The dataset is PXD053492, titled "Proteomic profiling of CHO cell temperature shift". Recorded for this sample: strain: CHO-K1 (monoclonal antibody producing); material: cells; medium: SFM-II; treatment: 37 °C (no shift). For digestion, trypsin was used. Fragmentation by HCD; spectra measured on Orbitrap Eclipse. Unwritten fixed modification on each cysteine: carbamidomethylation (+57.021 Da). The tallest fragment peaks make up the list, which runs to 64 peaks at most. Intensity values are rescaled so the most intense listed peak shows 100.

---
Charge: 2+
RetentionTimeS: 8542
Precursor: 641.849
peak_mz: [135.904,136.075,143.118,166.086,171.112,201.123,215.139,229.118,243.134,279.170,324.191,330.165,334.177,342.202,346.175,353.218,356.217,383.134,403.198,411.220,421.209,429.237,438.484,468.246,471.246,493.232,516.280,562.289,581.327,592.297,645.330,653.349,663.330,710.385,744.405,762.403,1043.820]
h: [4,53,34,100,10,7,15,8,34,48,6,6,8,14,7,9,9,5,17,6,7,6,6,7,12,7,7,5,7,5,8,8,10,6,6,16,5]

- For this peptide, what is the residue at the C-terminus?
  Phenylalanine, written F.

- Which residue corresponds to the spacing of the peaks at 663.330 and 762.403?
  The distance between the peaks is 99.073, which fits the residue mass of valine (V), 99.068.

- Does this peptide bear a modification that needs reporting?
  No, none.

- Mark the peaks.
  166.086  y1
136.075  Y immonium
279.170  y2
143.118  a2
243.134  IE internal
403.198  b4-H2O
762.403  b7
215.139  IE-CO internal
342.202  IEV internal
471.246  EVLE internal
663.330  b6
171.112  b2
356.217  LEL internal
229.118  EV internal
645.330  b6-H2O
334.177  b3
516.280  b5-H2O
201.123  SI internal
493.232  YSIE internal
421.209  b4
324.191  IEV-H2O internal
429.237  SIEV internal
744.405  b7-H2O
330.165  SIE internal

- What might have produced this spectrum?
  GLYSIEVLELF [high]

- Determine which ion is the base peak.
  You are looking at y1 at m/z 166.086, which corresponds to the last residue (F), charge 1+.

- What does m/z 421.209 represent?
  mz=421.209; ion=b4; description=the first 4 residues (GLYS), charge 1+

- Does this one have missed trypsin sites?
  No, none.

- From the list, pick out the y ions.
  y1 and y2.